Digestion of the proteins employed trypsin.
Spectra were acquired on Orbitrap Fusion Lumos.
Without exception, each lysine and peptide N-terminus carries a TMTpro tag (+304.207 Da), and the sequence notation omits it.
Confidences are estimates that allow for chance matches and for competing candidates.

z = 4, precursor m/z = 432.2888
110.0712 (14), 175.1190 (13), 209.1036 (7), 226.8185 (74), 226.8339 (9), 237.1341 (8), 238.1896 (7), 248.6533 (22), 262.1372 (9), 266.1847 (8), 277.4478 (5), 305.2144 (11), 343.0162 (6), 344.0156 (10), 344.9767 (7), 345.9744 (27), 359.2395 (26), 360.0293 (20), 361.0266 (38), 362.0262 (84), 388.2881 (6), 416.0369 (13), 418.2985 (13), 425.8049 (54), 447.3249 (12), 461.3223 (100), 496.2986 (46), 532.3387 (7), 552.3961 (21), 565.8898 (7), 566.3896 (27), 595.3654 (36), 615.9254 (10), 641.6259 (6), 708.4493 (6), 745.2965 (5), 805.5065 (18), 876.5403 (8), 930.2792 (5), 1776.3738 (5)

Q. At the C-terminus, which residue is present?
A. Arginine (R)

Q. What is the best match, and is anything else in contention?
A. IKAPIVHALR, 0.99

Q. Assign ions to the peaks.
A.
imm H 110.0712
y1+ 175.1190
internal-HA 209.1036
internal-VH 237.1341
y4++ 248.6533
whole tag 305.2144
y3+ 359.2395
b1+ 418.2985
b2++ 425.8049
b3++ 461.3223
y4+ 496.2986
b5++ 566.3896
y5+ 595.3654
b6++ 615.9254
y6+ 708.4493
y7+ 805.5065
y8+ 876.5403

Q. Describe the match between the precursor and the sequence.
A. We calculate m/z 432.2891, so the error is -0.8 ppm.